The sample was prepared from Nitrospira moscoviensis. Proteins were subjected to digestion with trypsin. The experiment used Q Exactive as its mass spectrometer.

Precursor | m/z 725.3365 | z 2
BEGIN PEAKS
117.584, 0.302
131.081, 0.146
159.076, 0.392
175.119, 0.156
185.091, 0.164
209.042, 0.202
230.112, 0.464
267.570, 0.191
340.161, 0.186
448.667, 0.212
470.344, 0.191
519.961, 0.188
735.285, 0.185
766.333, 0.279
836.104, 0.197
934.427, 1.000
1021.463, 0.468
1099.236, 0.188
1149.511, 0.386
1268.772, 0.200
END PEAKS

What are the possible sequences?
SAAAGASPAGENYQR
Posterior probability: 99%
Also possible: n/a

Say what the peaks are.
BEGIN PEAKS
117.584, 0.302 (none)
131.081, 0.146 (a2)
159.076, 0.392 (b2)
175.119, 0.156 (y1)
185.091, 0.164 (int SP)
209.042, 0.202 (none)
230.112, 0.464 (b3)
267.570, 0.191 (none)
340.161, 0.186 (b5-H2O)
448.667, 0.212 (none)
470.344, 0.191 (none)
519.961, 0.188 (none)
735.285, 0.185 (none)
766.333, 0.279 (y6)
836.104, 0.197 (none)
934.427, 1.000 (y8)
1021.463, 0.468 (y9)
1099.236, 0.188 (none)
1149.511, 0.386 (y11)
1268.772, 0.200 (none)
END PEAKS

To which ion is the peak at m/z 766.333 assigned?
The peak at m/z 766.333 is y6: the last 6 residues (GENYQR), charge 1+.

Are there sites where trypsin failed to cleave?
None were missed.

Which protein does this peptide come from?
Uncharacterized protein (NITMOv2_0736, A0A0K2G984), residues 200 to 214.